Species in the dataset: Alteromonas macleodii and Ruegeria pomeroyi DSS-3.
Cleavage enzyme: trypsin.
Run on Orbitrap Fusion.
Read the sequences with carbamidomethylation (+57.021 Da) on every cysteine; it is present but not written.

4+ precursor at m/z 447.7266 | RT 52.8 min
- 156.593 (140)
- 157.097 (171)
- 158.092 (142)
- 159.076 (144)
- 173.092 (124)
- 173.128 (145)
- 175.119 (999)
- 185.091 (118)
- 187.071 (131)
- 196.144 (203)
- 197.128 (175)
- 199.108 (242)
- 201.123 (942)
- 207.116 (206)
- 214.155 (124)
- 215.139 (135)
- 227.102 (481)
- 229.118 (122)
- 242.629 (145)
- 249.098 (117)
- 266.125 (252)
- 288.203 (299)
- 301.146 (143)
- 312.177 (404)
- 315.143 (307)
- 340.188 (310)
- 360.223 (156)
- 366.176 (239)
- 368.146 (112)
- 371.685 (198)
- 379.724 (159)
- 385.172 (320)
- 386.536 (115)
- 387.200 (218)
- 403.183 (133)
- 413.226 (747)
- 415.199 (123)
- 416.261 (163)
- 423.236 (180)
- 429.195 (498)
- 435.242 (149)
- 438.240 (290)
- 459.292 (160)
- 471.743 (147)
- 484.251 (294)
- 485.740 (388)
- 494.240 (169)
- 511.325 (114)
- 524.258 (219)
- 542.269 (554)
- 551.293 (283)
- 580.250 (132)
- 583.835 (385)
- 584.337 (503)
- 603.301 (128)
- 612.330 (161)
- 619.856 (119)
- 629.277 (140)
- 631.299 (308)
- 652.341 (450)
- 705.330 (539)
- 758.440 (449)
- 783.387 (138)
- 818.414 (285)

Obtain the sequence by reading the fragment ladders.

Precursor record: m/z 447.7266 | charge 4+ | neutral mass 1786.877 Da.

y ions, from the C-terminus, starting at water plus a proton (19.018):
y1 175.119: +156.101 = R
y2 312.177: +137.058 = H
y3 413.226: +101.049 = T
y4 542.269: +129.043 = E
y5 705.330: +163.061 = Y
y6 818.414: +113.084 = L/I
From the final y ion to the whole peptide (MH+): 969.47 = a stretch that the mass alone does not identify

b series, N-terminal end first, starting from the mass of a proton (1.007):
b2 229.118: +228.111 = perhaps D + L/I, or E + V, or M + P (order unknown)
b3 366.176: +137.058 = H
b4 494.240: +128.064 = Q
b5 631.299: +137.059 = H

Between the cleavages of b 631.299 and y 818.414, by the precursor mass: 339.18 = a stretch that the mass alone does not identify

Partial sequence: [228.111]HQH[339.18]LYETHR. L is written for L/I.

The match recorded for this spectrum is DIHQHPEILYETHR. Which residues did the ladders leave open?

228.111 Da is DI, whose residues add up to 228.111.
339.18 Da is PEI, whose residues add up to 339.179.
The peptide's calculated mass is 1786.875 Da.

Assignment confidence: near certain, 99%
Fragment assignments:
ion	m/z
y1	175.119
y2	312.177
y2^2	156.593
y3	413.226
y3^2	207.116
y4	542.269
y5	705.330
y6	818.414
y9^3	386.536
b2	229.118
b3	366.176
b4	494.240
b5	631.299
b7^2	429.195
b8^2	485.740
y1-NH3	158.092
y4-H2O	524.258
a2	201.123
a5	603.301
int. PE-CO	199.108
int. PE	227.102
int. HQ	266.125
int. PEI	340.188
int. HQH	403.183